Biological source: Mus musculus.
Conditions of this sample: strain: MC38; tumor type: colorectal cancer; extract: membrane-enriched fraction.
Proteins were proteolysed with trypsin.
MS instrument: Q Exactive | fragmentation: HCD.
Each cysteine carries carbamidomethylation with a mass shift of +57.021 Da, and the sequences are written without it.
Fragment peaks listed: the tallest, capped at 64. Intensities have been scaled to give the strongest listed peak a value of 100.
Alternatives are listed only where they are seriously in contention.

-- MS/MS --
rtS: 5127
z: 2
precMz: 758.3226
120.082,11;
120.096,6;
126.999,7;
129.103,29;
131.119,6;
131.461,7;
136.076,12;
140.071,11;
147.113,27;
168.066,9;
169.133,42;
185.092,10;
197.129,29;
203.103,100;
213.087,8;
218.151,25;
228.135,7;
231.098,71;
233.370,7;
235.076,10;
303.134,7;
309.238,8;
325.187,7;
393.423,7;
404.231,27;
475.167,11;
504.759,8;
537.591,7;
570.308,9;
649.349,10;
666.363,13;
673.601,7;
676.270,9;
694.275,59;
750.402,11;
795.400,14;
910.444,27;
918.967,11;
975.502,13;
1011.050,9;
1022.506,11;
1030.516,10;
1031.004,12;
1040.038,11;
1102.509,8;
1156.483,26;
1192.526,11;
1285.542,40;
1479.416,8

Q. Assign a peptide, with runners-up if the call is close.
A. TEEDMDEYVWAK
ID confidence: 0.99

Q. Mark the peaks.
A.
mz,ion
129.103,y1-H2O
136.076,immonium Y
147.113,y1
203.103,a2
213.087,b2-H2O
218.151,y2
231.098,b2
404.231,y3
475.167,b4
666.363,y5
795.400,y6
910.444,y7
1156.483,y9
1285.542,y10

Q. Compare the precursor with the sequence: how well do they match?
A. The m/z should be 758.3190 in theory, so the error is +4.7 ppm.